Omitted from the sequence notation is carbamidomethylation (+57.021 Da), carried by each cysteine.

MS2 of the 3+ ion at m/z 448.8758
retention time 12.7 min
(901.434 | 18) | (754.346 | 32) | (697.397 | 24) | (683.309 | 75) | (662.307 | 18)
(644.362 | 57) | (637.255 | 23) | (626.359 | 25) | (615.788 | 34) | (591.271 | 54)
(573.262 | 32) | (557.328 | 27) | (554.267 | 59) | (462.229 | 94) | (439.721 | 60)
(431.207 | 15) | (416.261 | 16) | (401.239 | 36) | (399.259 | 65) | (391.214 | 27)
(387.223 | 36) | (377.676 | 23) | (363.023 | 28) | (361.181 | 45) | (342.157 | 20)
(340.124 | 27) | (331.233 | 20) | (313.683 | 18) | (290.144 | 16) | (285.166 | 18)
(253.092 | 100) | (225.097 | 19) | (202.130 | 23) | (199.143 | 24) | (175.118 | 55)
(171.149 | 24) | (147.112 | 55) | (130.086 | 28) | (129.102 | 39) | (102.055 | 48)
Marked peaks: 175.118 [y1 +R], 290.144 [y2 +D], 361.181 [y3 +A], 462.229 [y4 +T], 591.271 [y5 +E], 662.307 [y6 +A], 285.166 [b3 +AGR], 554.267 [b6 +PGD], 683.309 [b7 +E], 342.157 [b7 2+], 754.346 [b8 +A], 377.676 [b8 2+], 573.262 [y5-H2O], 102.055 [immonium E]
Suggested sequence: AGRPGDEAETADR (confidence 0.99)
Elemental formula: C52H85N19O23; Bond coverage: 8 of 12; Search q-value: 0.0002; Order not shown by the fragments: A1-R3, P4-D6

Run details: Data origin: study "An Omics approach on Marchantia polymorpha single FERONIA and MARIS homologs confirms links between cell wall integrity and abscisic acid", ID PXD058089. Derived from Marchantia polymorpha. Sample details: run type: fraction series; material: thallus with rhizoids; pooled conditions: Tak-1, Tak-2, Mpfer-1, Mpmri-1; extract: strong cation exchange fractionation; fraction: SCX fraction 6. The proteins were cleaved with trypsin. For these measurements the instrument was Q Exactive Plus and fragmentation was done by HCD.